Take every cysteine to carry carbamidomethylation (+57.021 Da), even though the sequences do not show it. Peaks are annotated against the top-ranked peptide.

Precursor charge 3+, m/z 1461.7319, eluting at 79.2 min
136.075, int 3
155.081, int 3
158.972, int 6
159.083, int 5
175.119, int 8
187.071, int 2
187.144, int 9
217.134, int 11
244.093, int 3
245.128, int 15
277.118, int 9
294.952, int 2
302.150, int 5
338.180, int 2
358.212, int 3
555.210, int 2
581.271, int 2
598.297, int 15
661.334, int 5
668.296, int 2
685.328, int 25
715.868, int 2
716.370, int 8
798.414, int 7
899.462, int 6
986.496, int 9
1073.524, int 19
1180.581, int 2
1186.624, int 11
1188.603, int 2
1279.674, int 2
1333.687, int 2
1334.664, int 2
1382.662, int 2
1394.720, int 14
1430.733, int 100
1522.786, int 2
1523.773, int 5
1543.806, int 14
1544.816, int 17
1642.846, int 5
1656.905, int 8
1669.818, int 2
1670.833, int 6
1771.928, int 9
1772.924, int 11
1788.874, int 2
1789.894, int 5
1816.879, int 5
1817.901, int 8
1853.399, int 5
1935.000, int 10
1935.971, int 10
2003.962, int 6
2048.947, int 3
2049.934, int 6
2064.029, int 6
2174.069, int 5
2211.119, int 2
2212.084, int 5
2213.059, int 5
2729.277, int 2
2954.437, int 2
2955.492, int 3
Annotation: y1 +R (175.12), y2 +Y (338.18), y4 +PY (598.30), y5 +S (685.33), y6 +I (798.41), y7 +T (899.46), y8 +S (986.50), y9 +S (1073.52), y10 +L (1186.62), y11 +F (1333.69), y12 +P (1430.73), y12++ (715.87), y13 +L (1543.81), y14 +L (1656.91), y15 +D (1771.93), y16 +Y (1935.00), y17 +E (2064.03), y18 +F (2211.12), b11 (1279.67), b12 +D (1394.72), b13 +Q (1522.79), b14 +F (1669.82), b15 +F (1816.88), y4-NH3 (581.27), y5-NH3 (668.30), b6-H2O (661.33), a2 (187.14), int. GP (155.08), int. GE (187.07), int. PF-CO (217.13), int. DQ (244.09), int. PF (245.13), int. FE (277.12), int. GPF (302.15), int. LPF (358.21), int. FEYD (555.21), int. PSRLFD (716.37), imm. Y (136.08), y13 M+1 (1544.82), y15 M+1 (1772.92)
Peptide: TLGPFYPSRLFDQFFGEGLFEYDLLPFLSSTISPYYR
Estimated confidence: confident, 99%
Modifications: none; Elemental formula: C213H296N44O57; Theoretical neutral mass: 4382.1616 Da; Intensity explained: 79%; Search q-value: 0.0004; Protein: Alpha-crystallin A chain (CRYAA, P02489); Position in protein: 13-49; Species: Homo sapiens

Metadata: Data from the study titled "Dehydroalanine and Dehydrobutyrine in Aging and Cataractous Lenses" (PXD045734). This one is from Homo sapiens. Recorded for this sample: material: lens fiber cells; extract: urea-insoluble fraction; lens region: outer nucleus. Enzymatic digestion was performed using trypsin. Fragmentation was carried out by HCD, with Q Exactive as the instrument.